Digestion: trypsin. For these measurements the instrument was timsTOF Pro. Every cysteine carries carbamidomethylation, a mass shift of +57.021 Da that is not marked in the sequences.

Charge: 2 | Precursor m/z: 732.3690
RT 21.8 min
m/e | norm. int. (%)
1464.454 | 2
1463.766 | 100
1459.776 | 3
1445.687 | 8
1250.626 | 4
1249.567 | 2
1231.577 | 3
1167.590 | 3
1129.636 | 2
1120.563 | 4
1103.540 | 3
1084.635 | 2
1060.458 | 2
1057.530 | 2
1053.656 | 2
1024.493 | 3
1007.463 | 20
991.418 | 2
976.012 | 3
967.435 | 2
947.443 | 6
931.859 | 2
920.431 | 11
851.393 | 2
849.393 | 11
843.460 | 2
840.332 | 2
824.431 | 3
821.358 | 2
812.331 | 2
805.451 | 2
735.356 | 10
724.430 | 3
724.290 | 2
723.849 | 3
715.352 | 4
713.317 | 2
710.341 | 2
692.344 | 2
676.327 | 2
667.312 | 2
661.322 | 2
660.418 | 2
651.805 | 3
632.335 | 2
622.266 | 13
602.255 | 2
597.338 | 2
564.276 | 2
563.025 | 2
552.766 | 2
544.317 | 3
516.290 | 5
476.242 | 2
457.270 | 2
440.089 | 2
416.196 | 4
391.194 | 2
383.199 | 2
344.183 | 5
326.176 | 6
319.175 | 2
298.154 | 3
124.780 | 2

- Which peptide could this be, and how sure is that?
    LTELSANIACSER 99%

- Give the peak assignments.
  [(326.176, "b3-H2O+"), (344.183, "b3+"), (391.194, "y3+"), (416.196, "y7-H2O++"), (457.270, "b4+"), (597.338, "b6-H2O+"), (622.266, "y5+"), (667.312, "y12-NH3++"), (723.849, "precursor-NH3++"), (735.356, "y6+"), (849.393, "y7+"), (920.431, "y8+"), (1007.463, "y9+"), (1103.540, "y10-NH3+"), (1120.563, "y10+"), (1231.577, "y11-H2O+")]

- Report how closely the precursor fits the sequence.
  Using the theoretical m/z of 732.3616, one obtains an error of +10.1 ppm.

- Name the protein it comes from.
  Uncharacterized protein (AM587_10011906, A0A0W8E0H7), residues 168 to 180; it is shared, with other genes numbering 4.